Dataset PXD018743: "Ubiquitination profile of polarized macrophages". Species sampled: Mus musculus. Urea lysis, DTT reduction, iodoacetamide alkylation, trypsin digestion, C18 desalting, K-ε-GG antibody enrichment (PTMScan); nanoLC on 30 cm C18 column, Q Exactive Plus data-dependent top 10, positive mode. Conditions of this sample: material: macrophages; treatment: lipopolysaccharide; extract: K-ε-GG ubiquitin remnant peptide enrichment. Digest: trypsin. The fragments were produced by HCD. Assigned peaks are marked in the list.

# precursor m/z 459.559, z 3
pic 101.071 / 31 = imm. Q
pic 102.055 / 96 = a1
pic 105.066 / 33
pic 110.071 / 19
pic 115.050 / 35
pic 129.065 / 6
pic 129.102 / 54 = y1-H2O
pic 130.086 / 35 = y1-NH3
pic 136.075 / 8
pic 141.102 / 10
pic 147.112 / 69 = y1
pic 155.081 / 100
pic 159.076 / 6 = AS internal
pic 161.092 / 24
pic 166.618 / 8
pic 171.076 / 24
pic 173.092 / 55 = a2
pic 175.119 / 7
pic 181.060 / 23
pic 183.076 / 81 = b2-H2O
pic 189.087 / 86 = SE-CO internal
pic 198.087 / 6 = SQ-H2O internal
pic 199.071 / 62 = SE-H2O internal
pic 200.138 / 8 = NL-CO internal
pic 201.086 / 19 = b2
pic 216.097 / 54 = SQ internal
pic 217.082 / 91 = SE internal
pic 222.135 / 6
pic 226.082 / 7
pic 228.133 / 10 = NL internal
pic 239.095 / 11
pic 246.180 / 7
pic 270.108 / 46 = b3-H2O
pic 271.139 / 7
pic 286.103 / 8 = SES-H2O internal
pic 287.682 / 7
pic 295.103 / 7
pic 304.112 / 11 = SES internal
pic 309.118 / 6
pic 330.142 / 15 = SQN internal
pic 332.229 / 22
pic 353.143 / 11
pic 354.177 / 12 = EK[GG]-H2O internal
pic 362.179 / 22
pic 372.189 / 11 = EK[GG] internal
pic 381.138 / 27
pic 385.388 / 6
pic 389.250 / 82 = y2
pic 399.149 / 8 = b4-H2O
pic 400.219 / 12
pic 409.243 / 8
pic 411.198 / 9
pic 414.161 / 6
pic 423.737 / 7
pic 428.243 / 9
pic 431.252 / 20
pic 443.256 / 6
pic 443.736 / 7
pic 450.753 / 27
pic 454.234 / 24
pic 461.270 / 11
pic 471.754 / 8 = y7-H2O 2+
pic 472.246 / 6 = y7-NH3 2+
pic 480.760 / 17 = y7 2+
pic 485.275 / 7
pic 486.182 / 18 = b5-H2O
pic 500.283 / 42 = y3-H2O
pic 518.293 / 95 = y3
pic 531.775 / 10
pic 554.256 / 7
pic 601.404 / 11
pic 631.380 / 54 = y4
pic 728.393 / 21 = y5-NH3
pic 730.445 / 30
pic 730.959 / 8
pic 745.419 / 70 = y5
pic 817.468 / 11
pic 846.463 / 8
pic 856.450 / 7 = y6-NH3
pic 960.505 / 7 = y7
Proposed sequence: EASESQNLEK[GG]K - 99%
Modifications: a diglycine remnant of ubiquitin on K10
Elemental formula: C55H93N17O24
Theoretical neutral mass: 1375.6579 Da
Cleavages seen: 7 of 10
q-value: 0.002
Residues the ladder does not order: E1-A2, S3-E4, S5-Q6